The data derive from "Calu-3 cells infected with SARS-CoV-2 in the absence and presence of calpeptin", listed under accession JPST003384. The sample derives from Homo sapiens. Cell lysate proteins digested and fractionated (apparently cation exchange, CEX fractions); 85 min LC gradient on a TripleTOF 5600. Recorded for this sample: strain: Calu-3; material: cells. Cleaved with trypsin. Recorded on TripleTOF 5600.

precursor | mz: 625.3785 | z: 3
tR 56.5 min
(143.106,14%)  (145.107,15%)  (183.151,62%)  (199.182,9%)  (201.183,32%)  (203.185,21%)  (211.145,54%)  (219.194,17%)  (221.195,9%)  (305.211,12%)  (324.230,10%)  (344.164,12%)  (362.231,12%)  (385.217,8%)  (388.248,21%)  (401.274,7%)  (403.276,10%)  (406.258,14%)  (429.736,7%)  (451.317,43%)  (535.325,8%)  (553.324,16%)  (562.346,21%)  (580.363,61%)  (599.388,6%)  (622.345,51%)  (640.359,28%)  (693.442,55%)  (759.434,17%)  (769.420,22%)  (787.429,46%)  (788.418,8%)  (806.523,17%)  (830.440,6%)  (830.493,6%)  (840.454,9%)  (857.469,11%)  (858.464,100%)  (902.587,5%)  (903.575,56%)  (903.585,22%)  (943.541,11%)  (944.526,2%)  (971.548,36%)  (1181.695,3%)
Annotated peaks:
- y1+ +K[iTRAQ8plex], 451.32
- y2+ +E, 580.36
- y3+ +I, 693.44
- y4+ +L, 806.52
- y5+ +P, 903.59
- b1+ +[iTRAQ8plex]-T, 406.26
- b2+ +F, 553.32
- b3+ +S, 640.36
- b4+ +F, 787.43
- b5+ +A, 858.46
- b6+ +I, 971.55
- b8+ +PL, 1181.70
- y2-H2O+, 562.35
- b2-H2O+, 535.33
- b3-H2O+, 622.35
- b4-H2O+, 769.42
- b5-H2O+, 840.45
- a4+, 759.43
- internal IP, 211.15
- internal IPL, 324.23
- whole tag, 305.21
Best candidate: [iTRAQ8plex]-TFSFAIPLIEK[iTRAQ8plex] (prob. 0.99)
Modified residues: an iTRAQ 8-plex tag on the N-terminus and an iTRAQ 8-plex tag on K11 | Explained intensity: 64% | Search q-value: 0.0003 | Source protein: Nucleolar RNA helicase 2 (DDX21, Q9NR30) | Measured neutral mass: 1873.114 Da | Order not shown by the fragments: none